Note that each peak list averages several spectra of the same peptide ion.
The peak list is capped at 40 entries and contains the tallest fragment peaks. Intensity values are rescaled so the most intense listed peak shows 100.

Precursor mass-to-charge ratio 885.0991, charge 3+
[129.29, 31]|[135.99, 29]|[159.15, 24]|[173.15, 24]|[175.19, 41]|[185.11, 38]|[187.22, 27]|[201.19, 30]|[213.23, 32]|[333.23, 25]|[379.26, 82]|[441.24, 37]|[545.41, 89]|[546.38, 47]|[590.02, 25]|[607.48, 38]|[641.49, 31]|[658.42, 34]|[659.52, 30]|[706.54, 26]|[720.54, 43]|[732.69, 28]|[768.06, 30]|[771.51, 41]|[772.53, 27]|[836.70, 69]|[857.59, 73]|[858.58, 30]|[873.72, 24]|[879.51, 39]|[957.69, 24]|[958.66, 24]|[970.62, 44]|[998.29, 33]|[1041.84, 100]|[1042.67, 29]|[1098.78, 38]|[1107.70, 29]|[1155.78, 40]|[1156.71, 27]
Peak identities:
175.19  y1
379.26  y3
607.48  y5
720.54  y6
857.59  y7
970.62  y8
1107.70  y9
590.02  y10++
768.06  y13++
836.70  y14++
998.29  y16++
1041.84  y17++
732.69  y18+++
1155.78  y19++
213.23  b2-H2O
958.66  b16-H2O++
879.51  p-H2O+++
135.99  immonium Y
858.58  y7 isotope
Candidates, best first:
1. ETLDLSC[Carbamidomethyl]YHNLEAHLHLLDGFR - confident
Monoisotopic mass: 2652.2755 Da
Order not fixed by the main ion series: E1-L3, C7-Y8, N10-E12, L18-D19, G20-F21

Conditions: Taxon: Zea mays. The fragmentation method was HCD. Fragment tolerance: 0.5 m/z.